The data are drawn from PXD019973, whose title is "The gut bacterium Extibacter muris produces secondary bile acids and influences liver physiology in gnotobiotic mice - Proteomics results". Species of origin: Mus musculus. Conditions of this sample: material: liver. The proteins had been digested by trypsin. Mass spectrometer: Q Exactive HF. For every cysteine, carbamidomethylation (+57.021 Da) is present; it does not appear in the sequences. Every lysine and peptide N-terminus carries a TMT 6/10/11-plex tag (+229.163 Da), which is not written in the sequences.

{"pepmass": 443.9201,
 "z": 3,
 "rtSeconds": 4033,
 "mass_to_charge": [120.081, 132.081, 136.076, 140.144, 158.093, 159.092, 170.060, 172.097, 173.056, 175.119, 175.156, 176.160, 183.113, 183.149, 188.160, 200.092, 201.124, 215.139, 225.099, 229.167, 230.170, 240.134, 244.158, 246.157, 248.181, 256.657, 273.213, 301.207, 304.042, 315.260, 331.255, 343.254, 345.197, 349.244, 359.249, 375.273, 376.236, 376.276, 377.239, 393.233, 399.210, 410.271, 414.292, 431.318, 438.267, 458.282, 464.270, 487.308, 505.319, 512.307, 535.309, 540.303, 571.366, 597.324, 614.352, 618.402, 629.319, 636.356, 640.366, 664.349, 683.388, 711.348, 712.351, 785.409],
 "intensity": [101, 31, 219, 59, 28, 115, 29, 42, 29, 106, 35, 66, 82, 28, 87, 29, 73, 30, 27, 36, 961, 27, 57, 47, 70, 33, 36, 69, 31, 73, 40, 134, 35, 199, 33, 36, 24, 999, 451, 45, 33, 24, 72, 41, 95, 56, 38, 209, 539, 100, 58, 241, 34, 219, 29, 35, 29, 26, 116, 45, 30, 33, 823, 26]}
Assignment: FYGDLEK
ID confidence: fairly confident
PTMs: only the fixed ones
Matched intensity: 69%
Backbone bonds with an ion: 6 of 6
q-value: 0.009
Protein: Calreticulin (Calr, P14211)
Residues: 56-62
Species: Mus musculus
Precursor neutral mass: 1328.738 Da
Order not shown by the fragments: none
Peak labels:
- 376.28: y1
- 505.32: y2
- 618.40: y3
- 377.24: b1
- 540.30: b2
- 597.32: b3
- 712.35: b4
- 359.25: y1-NH3
- 487.31: y2-H2O
- 244.16: y2-H2O^2
- 349.24: a1
- 512.31: a2
- 173.06: int. GD
- 120.08: imm(F)
- 136.08: imm(Y)
- 230.17: intact tag